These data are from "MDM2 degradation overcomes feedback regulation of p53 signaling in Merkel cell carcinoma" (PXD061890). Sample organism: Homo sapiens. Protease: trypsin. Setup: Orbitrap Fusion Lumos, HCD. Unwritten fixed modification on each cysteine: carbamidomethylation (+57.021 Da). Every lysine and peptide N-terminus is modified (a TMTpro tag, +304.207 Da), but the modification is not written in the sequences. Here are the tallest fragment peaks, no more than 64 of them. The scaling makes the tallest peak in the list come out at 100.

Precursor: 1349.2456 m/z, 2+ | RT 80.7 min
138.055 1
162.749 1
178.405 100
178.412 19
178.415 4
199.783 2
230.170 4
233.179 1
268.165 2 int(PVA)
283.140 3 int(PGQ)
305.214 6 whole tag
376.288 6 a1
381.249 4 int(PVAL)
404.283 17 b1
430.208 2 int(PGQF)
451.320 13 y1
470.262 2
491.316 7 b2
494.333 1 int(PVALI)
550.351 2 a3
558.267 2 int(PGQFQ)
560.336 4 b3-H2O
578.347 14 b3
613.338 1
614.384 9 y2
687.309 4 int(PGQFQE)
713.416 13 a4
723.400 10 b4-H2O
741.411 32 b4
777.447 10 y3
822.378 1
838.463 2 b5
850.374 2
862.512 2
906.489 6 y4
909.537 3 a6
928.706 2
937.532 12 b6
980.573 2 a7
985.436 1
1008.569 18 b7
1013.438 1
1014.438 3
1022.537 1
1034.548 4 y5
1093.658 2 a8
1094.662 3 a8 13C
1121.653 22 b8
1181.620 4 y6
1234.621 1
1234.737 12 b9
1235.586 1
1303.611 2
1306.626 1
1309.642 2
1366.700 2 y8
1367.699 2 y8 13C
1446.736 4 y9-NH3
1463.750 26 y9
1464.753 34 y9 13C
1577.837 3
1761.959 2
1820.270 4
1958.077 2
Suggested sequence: VSSYPVALIPGQFQEYYK
Estimated confidence: very strong, 99%
Next best: n/a
Modifications: only the fixed ones
Error: +2.1 ppm
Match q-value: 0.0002
Source protein: PHD finger protein 10 (PHF10, Q8WUB8)
Position in protein: 250-267
Neutral mass: 2696.477 Da
Order taken from the database: G11-Q12